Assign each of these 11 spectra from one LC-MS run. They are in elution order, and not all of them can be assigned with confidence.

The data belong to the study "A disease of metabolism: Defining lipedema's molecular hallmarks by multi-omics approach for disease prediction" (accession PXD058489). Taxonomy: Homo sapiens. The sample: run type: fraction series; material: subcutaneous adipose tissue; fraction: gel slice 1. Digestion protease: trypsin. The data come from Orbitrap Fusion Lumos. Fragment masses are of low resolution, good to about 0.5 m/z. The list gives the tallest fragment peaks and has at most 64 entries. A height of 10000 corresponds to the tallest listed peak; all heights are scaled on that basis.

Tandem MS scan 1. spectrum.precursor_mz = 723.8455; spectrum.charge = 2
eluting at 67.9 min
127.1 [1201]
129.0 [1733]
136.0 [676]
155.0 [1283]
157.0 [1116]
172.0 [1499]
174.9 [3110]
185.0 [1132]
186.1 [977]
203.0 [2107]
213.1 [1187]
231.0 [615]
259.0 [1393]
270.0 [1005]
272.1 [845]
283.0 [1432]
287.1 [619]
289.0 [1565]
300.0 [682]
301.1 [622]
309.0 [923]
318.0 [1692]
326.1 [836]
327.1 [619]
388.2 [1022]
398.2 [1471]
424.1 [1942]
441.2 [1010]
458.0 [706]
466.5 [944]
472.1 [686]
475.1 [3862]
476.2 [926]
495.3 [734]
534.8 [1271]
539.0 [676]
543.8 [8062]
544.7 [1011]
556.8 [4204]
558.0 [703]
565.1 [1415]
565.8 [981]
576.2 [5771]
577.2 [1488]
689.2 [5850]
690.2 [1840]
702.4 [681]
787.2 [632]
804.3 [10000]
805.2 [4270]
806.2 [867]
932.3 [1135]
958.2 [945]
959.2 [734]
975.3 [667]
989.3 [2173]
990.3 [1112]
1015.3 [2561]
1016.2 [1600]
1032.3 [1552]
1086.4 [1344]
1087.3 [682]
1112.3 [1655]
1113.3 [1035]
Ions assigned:
289.0,y2
388.2,y3
475.1,y4
576.2,y5
689.2,y6
804.3,y7
975.3,y8
565.1,y10^2+
203.0,b2
318.0,b3
472.1,b5
157.0,y1-H2O
272.1,y2-NH3
458.0,y4-NH3
787.2,y7-NH3
300.0,b3-H2O
174.9,y1 or a2
476.2,y4 13C
577.2,y5 13C
690.2,y6 13C
805.2,y7 13C
Putative IDs:
1. SDDPGK(carb)DLTSVNR, high, 90%
Modified residues: carbamylation on K6 | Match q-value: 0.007 | From protein: Spectrin beta chain, erythrocytic (SPTB, P11277) | Measured neutral mass: 1445.676 Da

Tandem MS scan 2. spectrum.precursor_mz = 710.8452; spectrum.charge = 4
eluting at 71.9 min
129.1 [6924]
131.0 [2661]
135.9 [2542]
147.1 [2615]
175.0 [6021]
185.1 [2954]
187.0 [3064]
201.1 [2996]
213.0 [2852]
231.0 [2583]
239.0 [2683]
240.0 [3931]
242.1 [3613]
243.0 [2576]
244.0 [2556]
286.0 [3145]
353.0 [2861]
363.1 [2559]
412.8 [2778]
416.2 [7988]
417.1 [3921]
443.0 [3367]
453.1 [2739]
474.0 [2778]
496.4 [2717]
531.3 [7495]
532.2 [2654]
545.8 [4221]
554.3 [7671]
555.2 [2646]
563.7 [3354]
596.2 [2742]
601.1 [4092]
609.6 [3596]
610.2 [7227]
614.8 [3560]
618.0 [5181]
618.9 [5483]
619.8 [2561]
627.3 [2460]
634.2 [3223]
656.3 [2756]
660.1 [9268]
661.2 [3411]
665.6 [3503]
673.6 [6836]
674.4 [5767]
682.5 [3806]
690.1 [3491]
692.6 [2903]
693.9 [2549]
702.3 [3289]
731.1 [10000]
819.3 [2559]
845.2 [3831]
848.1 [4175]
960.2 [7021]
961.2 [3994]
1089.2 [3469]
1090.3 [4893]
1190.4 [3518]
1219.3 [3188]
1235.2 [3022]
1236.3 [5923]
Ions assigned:
175.0,y1
416.2,y3
531.3,y4
660.1,y5
731.1,y6
845.2,y7
960.2,y8
1089.2,y9
1236.3,y10
129.1,b2^2+
656.3,b6
554.3,b10^2+
239.0,b2-H2O
286.0,a3
532.2,y4 13C
661.2,y5 13C
961.2,y8 13C
Putative IDs:
1. QKGTQLHEANQQLQFEN(deam)NAEDLQR, moderate, 70%
2. QKGTQLHEANQQLQFENN(deam)AEDLQR, very low, 15%
3. another sequence or form, very low, 15%
Too few site-determining ions to place the modification firmly.
From protein: Spectrin alpha chain, erythrocytic 1 (SPTA1, P02549) | Measured neutral mass: 2839.352 Da

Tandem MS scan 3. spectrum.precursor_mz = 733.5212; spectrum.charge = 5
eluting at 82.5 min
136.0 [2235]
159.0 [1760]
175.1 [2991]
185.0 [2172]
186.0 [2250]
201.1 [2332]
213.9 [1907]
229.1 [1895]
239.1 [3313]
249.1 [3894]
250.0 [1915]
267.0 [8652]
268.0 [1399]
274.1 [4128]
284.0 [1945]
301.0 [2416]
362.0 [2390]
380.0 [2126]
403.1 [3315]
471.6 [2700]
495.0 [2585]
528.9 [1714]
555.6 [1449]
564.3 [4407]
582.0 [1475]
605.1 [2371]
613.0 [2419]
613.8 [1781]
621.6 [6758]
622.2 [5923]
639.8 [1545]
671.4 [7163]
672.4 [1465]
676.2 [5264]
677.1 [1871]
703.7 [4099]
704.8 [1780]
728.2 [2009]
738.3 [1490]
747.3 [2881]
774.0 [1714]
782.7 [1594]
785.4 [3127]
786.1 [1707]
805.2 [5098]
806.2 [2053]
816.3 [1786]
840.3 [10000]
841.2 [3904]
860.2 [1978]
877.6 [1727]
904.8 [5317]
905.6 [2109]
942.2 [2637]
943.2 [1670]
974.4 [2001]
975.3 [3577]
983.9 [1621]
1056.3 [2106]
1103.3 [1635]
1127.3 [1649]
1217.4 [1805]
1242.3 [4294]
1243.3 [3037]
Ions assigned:
175.1,y1
274.1,y2
403.1,y3
605.1,y5
676.2,y6
805.2,y7
942.2,y8
471.6,y8^2+
1056.3,y9
1127.3,y10
1242.3,y11
621.6,y11^2+
671.4,y12^2+
785.4,y14^2+
877.6,y16^2+
267.0,b2
380.0,b3
495.0,b4
582.0,b5
860.2,b7
975.3,b8
639.8,b10^2+
703.7,b11^2+
782.7,b13^2+
840.3,b14^2+
904.8,b15^2+
249.1,b2-H2O
362.0,b3-H2O
239.1,a2
1103.3,a9
747.3,b12^2+ or y21-H2O^3+
983.9,b17^2+ or y18-H2O^2+
136.0,immonium Y
677.1,y6 13C
806.2,y7 13C
943.2,y8 13C
1243.3,y11 13C
Putative IDs:
1. HEIDSYDDRFQSADETGQDLVN(deam)ANHEASDEVR, high, 95%
Modified residues: deamidation on N22 | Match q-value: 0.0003 | From protein: Spectrin alpha chain, erythrocytic 1 (SPTA1, P02549) | Measured neutral mass: 3662.570 Da

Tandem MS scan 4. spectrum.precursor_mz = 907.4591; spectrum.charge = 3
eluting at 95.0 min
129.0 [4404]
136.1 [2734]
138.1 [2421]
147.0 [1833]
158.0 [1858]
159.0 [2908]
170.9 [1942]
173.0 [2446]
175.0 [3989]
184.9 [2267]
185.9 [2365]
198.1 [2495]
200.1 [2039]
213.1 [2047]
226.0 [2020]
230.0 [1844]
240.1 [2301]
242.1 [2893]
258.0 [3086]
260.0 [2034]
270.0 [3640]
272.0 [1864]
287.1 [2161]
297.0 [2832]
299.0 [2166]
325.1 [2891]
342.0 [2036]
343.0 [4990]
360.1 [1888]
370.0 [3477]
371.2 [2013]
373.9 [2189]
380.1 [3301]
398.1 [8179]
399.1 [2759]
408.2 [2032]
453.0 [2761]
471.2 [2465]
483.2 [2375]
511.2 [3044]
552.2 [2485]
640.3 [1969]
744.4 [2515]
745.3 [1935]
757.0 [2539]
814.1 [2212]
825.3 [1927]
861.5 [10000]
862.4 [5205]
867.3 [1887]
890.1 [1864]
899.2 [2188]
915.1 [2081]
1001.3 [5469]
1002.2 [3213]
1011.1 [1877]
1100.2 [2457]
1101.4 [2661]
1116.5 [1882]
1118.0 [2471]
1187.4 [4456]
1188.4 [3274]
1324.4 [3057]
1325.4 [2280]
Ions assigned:
175.0,y1
373.9,y3
744.4,y6
1001.3,y9
1187.4,y11
1324.4,y12
861.5,y16^2+
1116.5,y21^2+
159.0,b2
260.0,b3
825.3,y7-H2O
343.0,b4-H2O
1100.2,y10 or b22-H2O^2+
1002.2,y9 13C
1188.4,y11 13C
1325.4,y12 13C
Putative IDs:
1. TGTTQPN(deam)GQIPQATHSVSAVLQEAQR, low, 50%
2. TGTTQPNGQ(deam)IPQATHSVSAVLQEAQR, very low, 20%
3. TGTTQPNGQIPQ(deam)ATHSVSAVLQEAQR, very low, 10%
4. TGTTQPNGQIPQATHSVSAVLQ(deam)EAQR, very low, 5%
5. another sequence or form, very low, 15%
Too few site-determining ions to place the modification firmly.
From protein: Amyloid beta A4 precursor protein-binding family B member 1-interacting protein (APBB1IP, Q7Z5R6) | Measured neutral mass: 2719.355 Da

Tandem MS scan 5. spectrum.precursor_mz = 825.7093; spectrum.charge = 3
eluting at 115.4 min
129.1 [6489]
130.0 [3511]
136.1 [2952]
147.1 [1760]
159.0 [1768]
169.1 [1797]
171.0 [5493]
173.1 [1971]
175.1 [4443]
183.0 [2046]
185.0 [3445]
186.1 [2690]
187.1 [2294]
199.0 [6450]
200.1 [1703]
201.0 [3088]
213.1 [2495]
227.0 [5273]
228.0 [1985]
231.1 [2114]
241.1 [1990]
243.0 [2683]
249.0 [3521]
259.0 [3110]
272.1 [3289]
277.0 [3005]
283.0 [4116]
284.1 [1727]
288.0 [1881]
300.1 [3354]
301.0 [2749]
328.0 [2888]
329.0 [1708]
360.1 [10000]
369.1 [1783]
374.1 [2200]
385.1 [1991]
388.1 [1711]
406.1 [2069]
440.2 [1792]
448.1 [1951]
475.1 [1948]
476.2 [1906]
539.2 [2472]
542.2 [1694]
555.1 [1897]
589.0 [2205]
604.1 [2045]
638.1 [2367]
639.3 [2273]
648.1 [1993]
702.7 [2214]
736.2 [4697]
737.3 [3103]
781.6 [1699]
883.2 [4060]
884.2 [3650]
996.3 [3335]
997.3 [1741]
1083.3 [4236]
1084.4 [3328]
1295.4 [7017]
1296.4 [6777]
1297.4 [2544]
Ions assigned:
175.1,y1
360.1,y3
589.0,y5
736.2,y6
883.2,y7
996.3,y8
1083.3,y9
542.2,y9^2+
1295.4,y11
648.1,y11^2+
199.0,b2
328.0,b3
604.1,b5
171.0,a2
300.1,a3
475.1,y4 or b4
997.3,y8 13C
1084.4,y9 13C
1296.4,y11 13C
Putative IDs:
1. TPEFEEFN(deam)GKPDSLFFNDGQR, high, 90%
Modified residues: deamidation on N8 | From protein: Anoctamin-6 (ANO6, Q4KMQ2) | Measured neutral mass: 2474.106 Da

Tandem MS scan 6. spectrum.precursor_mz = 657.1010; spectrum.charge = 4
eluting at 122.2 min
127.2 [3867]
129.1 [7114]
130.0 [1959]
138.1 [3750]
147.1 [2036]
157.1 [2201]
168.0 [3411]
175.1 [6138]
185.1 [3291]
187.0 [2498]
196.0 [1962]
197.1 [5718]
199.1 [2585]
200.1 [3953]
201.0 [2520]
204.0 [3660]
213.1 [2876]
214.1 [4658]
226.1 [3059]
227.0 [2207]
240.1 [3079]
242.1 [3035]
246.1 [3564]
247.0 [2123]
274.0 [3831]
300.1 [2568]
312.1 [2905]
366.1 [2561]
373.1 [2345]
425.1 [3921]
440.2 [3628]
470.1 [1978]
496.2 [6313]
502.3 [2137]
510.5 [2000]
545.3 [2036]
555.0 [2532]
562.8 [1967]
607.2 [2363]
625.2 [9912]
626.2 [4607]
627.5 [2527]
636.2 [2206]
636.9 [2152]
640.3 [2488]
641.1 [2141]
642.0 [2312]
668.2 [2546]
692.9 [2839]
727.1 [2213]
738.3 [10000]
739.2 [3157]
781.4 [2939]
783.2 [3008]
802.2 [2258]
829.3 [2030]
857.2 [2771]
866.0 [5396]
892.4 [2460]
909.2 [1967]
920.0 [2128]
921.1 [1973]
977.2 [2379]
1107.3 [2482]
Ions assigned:
175.1,y1
312.1,y2
425.1,y3
213.1,y3^2+
496.2,y4
625.2,y5
738.3,y6
562.8,y9^2+
242.1,b2
373.1,b3
636.2,b11-H2O^2+
692.9,b12-H2O^2+
214.1,a2
470.1,b4-H2O or y12^3+
892.4,y15^2+ or y7-NH3
626.2,y5 13C
739.2,y6 13C
Putative IDs:
1. QLMDEKPQFTALVSQK(carb)LEALHR, high, 85%
2. another sequence or form, very low, 15%
Modified residues: carbamylation on K16 | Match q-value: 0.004 | From protein: Spectrin beta chain, erythrocytic (SPTB, P11277) | Measured neutral mass: 2624.375 Da

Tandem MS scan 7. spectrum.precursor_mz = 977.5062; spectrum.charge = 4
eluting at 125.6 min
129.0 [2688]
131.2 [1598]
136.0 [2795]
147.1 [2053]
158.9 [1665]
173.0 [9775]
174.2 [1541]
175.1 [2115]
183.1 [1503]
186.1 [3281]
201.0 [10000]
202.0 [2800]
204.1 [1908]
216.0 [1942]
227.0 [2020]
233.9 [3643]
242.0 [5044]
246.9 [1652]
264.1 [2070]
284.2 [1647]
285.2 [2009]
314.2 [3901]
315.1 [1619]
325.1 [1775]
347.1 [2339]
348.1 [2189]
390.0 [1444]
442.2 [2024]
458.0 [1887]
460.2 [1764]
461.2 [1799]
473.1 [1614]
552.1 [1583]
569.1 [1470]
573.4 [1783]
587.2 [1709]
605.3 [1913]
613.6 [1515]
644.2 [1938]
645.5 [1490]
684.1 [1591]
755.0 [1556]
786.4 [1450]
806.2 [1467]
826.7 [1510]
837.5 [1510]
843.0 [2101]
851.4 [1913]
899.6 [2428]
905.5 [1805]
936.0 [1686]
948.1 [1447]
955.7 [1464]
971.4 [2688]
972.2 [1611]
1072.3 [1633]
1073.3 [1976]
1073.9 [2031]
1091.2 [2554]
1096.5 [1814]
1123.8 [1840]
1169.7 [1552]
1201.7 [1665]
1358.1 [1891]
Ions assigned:
147.1,y1
233.9,y2
347.1,y3
460.2,y4
573.4,y5
843.0,y16^2+
899.6,y17^2+
1073.3,y20^2+
1123.8,y21^2+
1201.7,y23^2+
201.0,b2
314.2,b3
442.2,b4
605.3,b5
806.2,b8
129.0,y1-H2O
216.0,y2-H2O
183.1,b2-H2O
587.2,b5-H2O
173.0,a2
644.2,b6-H2O or y6
136.0,immonium Y
Putative IDs:
1. SLLQYGGSANAESVQGVTPLHLAAQ(deam)EGHAEM(ox)VALLLSK, low, 60%
2. another sequence or form, low, 40%
Measured neutral mass: 3905.996 Da

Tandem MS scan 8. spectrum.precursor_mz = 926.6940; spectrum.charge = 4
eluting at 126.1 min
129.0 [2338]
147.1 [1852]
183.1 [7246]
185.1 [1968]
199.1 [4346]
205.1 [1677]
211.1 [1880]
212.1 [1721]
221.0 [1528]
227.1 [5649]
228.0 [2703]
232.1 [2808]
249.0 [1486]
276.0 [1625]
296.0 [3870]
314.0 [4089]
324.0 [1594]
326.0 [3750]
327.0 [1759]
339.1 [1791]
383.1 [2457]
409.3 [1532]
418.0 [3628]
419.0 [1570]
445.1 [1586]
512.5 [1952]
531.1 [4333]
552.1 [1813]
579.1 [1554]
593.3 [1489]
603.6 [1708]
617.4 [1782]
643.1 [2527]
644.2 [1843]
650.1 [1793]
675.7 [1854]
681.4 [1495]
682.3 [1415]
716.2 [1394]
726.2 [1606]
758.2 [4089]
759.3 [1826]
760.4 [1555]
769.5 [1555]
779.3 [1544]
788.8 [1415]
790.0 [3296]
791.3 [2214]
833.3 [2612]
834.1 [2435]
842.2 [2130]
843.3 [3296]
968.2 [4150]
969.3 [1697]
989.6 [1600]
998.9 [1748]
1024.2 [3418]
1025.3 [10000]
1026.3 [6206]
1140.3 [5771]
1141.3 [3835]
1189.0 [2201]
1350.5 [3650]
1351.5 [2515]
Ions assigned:
418.0,y4
531.1,y5
758.2,y7
968.2,y9
1025.3,y10
1140.3,y11
1350.5,y13
675.7,y13^2+
788.8,y15^2+
249.0,b2
643.1,b5
790.0,b6
1024.2,b8
512.5,b8^2+
842.2,b14^2+
998.9,b17^2+
759.3,y7 13C
969.3,y9 13C
1026.3,y10 13C
1141.3,y11 13C
1351.5,y13 13C
Putative IDs:
1. M(ox)TEQHFPHPIQSFSPESMPEPLN(deam)GPINILGEGR, very low, 35%
2. another sequence or form, moderate, 65%
Measured neutral mass: 3702.747 Da

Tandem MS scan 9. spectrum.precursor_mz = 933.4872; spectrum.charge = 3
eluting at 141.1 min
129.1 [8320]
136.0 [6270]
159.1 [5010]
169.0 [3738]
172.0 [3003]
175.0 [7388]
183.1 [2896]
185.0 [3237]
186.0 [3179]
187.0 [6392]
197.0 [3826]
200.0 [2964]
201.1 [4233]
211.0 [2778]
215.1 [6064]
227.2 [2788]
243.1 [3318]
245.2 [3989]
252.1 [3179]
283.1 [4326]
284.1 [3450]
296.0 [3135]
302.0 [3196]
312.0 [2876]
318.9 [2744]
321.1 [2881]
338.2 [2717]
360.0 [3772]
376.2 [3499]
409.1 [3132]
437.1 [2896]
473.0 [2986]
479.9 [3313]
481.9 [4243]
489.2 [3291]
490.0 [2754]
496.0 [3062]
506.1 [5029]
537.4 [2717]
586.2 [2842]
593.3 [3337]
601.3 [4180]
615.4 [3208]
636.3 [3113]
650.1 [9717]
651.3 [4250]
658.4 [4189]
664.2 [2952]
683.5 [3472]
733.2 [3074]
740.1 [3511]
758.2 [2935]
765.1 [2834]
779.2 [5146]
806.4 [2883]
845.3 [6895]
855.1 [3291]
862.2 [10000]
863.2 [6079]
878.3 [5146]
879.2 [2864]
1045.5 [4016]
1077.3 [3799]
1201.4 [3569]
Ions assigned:
506.1,y4
664.2,y6
765.1,y7
862.2,y8
740.1,y13^2+
201.1,b2
302.0,b3
586.2,b12^2+
129.1,y1-H2O
183.1,b2-H2O
136.0,immonium Y
863.2,y8 13C
Putative IDs:
1. LSTAIALIGYPAFIFLDEPTTGM(ox)DPK via the M+1 peak, low, 50%
2. another sequence or form, low, 50%
Measured neutral mass: 2797.440 Da (M+1 peak)

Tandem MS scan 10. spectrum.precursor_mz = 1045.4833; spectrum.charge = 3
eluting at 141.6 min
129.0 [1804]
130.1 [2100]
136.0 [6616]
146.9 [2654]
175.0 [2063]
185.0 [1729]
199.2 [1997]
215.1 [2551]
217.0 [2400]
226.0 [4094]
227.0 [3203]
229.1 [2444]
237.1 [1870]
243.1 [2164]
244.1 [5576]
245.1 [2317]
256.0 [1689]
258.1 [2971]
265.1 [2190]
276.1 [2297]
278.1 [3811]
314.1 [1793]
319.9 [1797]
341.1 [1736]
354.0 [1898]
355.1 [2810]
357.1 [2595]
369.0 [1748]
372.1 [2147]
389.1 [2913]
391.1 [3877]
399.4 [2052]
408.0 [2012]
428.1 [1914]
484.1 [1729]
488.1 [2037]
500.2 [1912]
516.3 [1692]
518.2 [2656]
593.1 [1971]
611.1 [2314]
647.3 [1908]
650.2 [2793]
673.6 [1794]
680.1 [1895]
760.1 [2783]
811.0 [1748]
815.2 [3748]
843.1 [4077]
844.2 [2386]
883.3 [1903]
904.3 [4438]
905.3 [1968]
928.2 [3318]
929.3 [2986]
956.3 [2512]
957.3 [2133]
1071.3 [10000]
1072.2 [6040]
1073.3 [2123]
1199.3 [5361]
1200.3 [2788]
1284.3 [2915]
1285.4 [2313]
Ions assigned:
146.9,y1
276.1,y2
389.1,y3
518.2,y4
647.3,y5
760.1,y6
904.3,y8
244.1,b2
593.1,b5
680.1,b6
843.1,b7
956.3,b8
1071.3,b9
1199.3,b10
129.0,y1-H2O
226.0,b2-H2O
136.0,immonium Y
844.2,b7 13C
905.3,y8 13C
1072.2,b9 13C
1200.3,b10 13C
Putative IDs:
1. SRYGESYLDQILN(deam)GM(ox)DEELGSLEELEK, high, 85%
2. another sequence or form, very low, 15%
Modified residues: deamidation on N13 and oxidation on M15 | From protein: Ankyrin-1 (ANK1, P16157) | Measured neutral mass: 3133.428 Da

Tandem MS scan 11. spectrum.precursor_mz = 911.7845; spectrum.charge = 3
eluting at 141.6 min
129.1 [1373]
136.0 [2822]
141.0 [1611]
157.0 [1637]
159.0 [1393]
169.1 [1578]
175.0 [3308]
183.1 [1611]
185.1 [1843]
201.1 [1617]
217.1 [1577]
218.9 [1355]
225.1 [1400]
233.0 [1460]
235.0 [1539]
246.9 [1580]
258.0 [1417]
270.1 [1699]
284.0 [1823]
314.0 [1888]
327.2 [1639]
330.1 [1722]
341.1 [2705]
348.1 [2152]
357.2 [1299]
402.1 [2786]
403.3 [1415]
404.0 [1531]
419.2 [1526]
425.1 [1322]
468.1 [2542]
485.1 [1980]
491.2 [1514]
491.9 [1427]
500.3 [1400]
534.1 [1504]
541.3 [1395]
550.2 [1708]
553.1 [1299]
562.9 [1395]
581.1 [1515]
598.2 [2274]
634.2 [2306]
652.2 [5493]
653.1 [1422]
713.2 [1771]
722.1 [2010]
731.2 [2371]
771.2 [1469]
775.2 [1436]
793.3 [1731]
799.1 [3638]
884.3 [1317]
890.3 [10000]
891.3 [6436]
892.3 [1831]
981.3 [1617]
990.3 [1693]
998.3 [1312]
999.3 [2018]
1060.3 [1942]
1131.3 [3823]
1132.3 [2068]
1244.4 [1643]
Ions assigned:
175.0,y1
419.2,y3
550.2,y4
722.1,y6
793.3,y7
890.3,y8
1060.3,y10
1131.3,y11
1244.4,y12
225.1,b2
468.1,b4
581.1,b5
652.2,b6
799.1,b7
999.3,b9
500.3,b9^2+
157.0,y1-H2O
402.1,y3-NH3
775.2,y7-H2O
634.2,b6-H2O
981.3,b9-H2O
653.1,b6 13C
891.3,y8 13C
1132.3,y11 13C
Putative IDs:
1. HSQDLAFLSM(ox)LN(deam)DIAAVPATAMPFR, high, 95%
Modified residues: oxidation on M10 and deamidation on N12 | From protein: Fatty acid synthase (FASN, P49327) | Measured neutral mass: 2732.332 Da